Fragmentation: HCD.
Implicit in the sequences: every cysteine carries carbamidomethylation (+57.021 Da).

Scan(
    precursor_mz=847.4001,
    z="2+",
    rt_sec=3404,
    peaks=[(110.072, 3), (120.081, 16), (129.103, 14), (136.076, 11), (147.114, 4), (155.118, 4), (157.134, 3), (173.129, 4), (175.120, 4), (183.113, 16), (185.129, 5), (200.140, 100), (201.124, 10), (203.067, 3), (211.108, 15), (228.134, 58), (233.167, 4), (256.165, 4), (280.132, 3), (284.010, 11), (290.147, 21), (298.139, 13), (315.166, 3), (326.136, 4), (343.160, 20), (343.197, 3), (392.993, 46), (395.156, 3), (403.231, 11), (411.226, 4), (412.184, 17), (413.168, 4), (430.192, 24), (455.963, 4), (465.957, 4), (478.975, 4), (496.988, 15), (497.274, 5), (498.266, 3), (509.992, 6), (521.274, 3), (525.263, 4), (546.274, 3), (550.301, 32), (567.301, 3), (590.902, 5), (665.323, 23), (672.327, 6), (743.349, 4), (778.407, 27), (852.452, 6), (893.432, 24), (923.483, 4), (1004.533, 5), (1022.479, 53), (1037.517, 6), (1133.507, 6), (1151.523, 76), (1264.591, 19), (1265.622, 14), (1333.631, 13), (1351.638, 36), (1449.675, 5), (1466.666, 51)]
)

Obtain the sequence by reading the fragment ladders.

From precursor m/z 847.4001 and charge 2+, the neutral mass comes to 1692.786 Da.

In the y series, reading runs from the C-terminus and begins at water plus a proton (19.018):
y2 290.147: +271.129 = possibly D + R
y3 403.231: +113.084 = L/I
y4 550.301: +147.070 = F
y5 665.323: +115.022 = D
y6 778.407: +113.084 = L/I
y7 893.432: +115.025 = D
y8 1022.479: +129.047 = E
y9 1151.523: +129.044 = E
y10 1264.591: +113.068 = L/I
y11 1351.638: +87.047 = S
y12 1466.666: +115.028 = D
Mass difference, last y ion to MH+: 227.13 = possibly A + R, or L/I + N, or Q + V

b-ion series, N-terminus onward, starting at 1.007 (a proton):
b2 228.134: +227.127 = possibly A + R, or L/I + N, or Q + V
b3 343.160: +115.026 = D
b4 430.192: +87.032 = S
b6 672.327: +242.135 = possibly E + L/I, or K + N

Partial sequence: {227.127}DSLEEDLDFL{271.129}. Any L could be I.

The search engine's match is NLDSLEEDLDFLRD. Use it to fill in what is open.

The gap of 227.127 is NL, calculated 227.127.
The gap of 271.129 is RD, calculated 271.128.
The peptide's calculated mass is 1692.784 Da.

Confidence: 0.99
Ion assignments: 120.081 (imm(F)); 173.129 (internal-SL-CO); 183.113 (internal-SL-H2O); 200.140 (a2); 201.124 (internal-SL); 203.067 (internal-DS); 211.108 (b2-NH3); 228.134 (b2); 290.147 (y2); 315.166 (a3); 326.136 (b3-NH3); 343.160 (b3); 403.231 (y3); 412.184 (b4-H2O); 413.168 (b4-NH3); 430.192 (b4); 525.263 (b5-H2O); 550.301 (y4); 665.323 (y5); 672.327 (b6); 778.407 (y6); 893.432 (y7); 1022.479 (y8); 1133.507 (y9-H2O); 1151.523 (y9); 1264.591 (y10); 1333.631 (y11-H2O); 1351.638 (y11); 1466.666 (y12)